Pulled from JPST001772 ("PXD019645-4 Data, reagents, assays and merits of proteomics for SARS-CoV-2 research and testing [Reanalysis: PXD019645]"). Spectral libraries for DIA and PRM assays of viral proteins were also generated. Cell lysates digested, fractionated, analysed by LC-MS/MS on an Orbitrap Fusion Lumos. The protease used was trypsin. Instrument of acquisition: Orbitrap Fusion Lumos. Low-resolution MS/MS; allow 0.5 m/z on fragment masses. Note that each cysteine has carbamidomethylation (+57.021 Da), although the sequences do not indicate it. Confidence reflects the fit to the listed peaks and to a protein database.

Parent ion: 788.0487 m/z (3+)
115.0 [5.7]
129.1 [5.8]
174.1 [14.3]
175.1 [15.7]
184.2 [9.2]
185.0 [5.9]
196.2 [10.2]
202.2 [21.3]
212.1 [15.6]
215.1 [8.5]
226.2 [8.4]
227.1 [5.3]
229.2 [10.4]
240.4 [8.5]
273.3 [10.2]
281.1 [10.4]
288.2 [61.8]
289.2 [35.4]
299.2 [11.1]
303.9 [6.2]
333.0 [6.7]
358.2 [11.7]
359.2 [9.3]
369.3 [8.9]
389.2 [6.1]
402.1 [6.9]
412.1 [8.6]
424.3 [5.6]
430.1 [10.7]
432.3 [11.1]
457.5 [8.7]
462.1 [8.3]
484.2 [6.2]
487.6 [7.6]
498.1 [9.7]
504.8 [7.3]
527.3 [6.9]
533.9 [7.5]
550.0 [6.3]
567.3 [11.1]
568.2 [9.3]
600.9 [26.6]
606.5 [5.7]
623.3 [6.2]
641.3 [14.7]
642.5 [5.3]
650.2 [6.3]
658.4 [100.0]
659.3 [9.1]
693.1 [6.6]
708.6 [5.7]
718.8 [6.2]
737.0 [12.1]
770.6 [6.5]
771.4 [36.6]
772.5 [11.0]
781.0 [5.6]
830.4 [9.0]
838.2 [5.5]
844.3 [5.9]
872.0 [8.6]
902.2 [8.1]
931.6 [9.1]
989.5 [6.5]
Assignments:
175.1 → y1+ +R
432.3 → y3+ +KE
658.4 → y5+ +PE
771.4 → y6+ +I
989.5 → y8+ +SM
600.9 → y10++ +PN
830.4 → y15++
931.6 → y17++ +TT
202.2 → b2+ +NS
273.3 → b3+ +A
641.3 → y5-NH3+
872.0 → y16-H2O++
184.2 → b2-H2O+
484.2 → b5-NH3+
174.1 → a2+
659.3 → y5+ isotope
772.5 → y6+ isotope
Rank 1: NSANNTTTSGLTPNSMIPEKER [confident]
PTMs: none
Molecular formula: C95H160N30O38S
Monoisotopic mass: 2361.1231 Da
Share of listed intensity explained: 41%
Cleavages seen: 10 of 21
Precursor neutral mass: 2361.124 Da